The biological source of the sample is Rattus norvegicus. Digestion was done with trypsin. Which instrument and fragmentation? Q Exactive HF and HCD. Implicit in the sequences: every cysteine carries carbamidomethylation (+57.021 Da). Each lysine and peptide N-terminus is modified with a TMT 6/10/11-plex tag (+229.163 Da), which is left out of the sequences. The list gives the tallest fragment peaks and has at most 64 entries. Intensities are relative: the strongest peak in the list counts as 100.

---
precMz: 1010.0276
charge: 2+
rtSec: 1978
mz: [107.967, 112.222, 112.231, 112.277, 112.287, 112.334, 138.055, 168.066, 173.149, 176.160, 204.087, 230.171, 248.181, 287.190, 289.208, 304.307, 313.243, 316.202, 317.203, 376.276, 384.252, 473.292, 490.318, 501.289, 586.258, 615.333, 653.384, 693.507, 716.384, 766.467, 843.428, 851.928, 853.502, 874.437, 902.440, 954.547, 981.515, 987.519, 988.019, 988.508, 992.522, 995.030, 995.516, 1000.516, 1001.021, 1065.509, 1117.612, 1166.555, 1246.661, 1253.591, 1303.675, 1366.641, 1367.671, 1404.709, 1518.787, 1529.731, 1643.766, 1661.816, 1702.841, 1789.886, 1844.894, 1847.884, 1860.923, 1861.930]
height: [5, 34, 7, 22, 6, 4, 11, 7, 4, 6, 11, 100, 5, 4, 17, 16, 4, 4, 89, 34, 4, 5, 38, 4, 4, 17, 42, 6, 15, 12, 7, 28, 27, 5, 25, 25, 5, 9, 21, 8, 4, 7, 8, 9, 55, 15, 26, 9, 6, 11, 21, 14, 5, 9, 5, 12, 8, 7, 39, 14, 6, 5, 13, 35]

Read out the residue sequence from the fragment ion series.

For the precursor at m/z 1010.0276 in charge state 2+, the neutral mass is 2018.041 Da.

Here is the y series, read from the C-terminus and starting from water plus a proton (19.018):
y1 376.276: +357.258 = K(+229.16)
y2 490.318: +114.042 = N
y3 653.384: +163.066 = Y
y4 766.467: +113.083 = L/I
y5 853.502: +87.035 = S
y6 954.547: +101.045 = T
y7 1117.612: +163.065 = Y
y8 1246.661: +129.049 = E
y9 1303.675: +57.014 = G
y10 1404.709: +101.034 = T
y ion 1702.841: +298.132 = an unresolved gap
From the last y ion up to MH+: 316.21 = S with the terminal +229.16

Take a proton (1.007) as the start and read the b series from the N-terminus:
b1 317.203: +316.196 = S with the terminal +229.16
b3 501.289: +184.086 = tentatively P + S, order unknown
b4 615.333: +114.044 = N
b5 716.384: +101.051 = T
b7 902.440: +186.056 = tentatively A + D, or E + G, order unknown
b8 1065.509: +163.069 = Y
b9 1166.555: +101.046 = T
b10 1253.591: +87.036 = S
b12 1529.731: +276.140 = tentatively L/I + Y, order unknown
b13 1643.766: +114.035 = N
Difference between MH+ less water and the last b ion: 357.27 = K(+229.16)

What the steps support is S(184.086 Da)NTGEYTSLYNK; they leave the rest open. Leu and Ile weigh the same, so both are written L.

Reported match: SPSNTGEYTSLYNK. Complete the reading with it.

The gap of 184.086 is PS, calculated 184.085.
Calculated mass 2018.036 Da; observed 2018.041 Da.

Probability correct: 99%
Ions assigned: 376.276: y1, 490.318: y2, 653.384: y3, 766.467: y4, 853.502: y5, 954.547: y6, 1117.612: y7, 1246.661: y8, 1303.675: y9, 1404.709: y10, 1518.787: y11, 1702.841: y13, 851.928: y13^2, 317.203: b1, 501.289: b3, 615.333: b4, 716.384: b5, 902.440: b7, 1065.509: b8, 1166.555: b9, 1253.591: b10, 1529.731: b12, 1643.766: b13, 843.428: y13-NH3^2, 289.208: a1, 473.292: a3, 1001.021: prec-H2O^2, 230.171: tag ion